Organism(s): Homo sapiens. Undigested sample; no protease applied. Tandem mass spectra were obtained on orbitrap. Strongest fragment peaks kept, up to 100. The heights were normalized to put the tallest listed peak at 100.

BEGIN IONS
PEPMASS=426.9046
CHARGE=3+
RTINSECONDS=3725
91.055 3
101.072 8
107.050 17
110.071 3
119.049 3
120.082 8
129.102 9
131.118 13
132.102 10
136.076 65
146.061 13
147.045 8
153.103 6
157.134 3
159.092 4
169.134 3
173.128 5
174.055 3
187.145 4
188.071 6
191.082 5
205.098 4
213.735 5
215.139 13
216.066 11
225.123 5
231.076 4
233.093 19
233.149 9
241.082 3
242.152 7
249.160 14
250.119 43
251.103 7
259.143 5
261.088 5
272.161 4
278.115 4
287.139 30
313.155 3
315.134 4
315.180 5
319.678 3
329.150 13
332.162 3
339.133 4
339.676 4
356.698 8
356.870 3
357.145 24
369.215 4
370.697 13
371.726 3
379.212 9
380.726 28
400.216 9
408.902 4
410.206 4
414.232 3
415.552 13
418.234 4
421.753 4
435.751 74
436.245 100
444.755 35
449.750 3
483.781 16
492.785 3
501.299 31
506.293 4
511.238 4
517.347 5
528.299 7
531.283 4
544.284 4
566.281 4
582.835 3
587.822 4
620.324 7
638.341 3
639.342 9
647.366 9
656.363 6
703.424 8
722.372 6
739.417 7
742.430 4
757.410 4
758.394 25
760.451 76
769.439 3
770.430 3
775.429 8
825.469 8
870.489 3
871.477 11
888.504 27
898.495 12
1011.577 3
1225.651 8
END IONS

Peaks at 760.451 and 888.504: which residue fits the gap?
The gap amounts to 128.053; the matching residue is glutamine (Q) at residue mass 128.059.

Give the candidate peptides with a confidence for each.
NYLQGWRKTL (99%)

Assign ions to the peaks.
- imm Q, 101.07
- y1, 132.10
- imm Y, 136.08
- imm W, 159.09
- y2-H2O, 215.14
- y2, 233.15
- int. LQ, 242.15
- a2, 250.12
- b2-NH3, 261.09
- b2, 278.12
- y6-H2O^2, 371.73
- y6^2, 380.73
- y7-H2O^2, 435.75
- y7-NH3^2, 436.25
- y7^2, 444.76
- y8-NH3^2, 492.79
- y8^2, 501.30
- y4, 517.35
- y9^2, 582.84
- y5, 703.42
- y6-H2O, 742.43
- y6, 760.45
- y7-H2O, 870.49
- y7-NH3, 871.48
- y7, 888.50

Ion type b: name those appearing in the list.
b2.

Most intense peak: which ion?
m/z 436.245, ion y7-NH3^2, the last 7 residues (QGWRKTL), charge 2+ after loss of ammonia.

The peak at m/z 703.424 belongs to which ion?
The peak at m/z 703.424 is y5: the last 5 residues (WRKTL), charge 1+.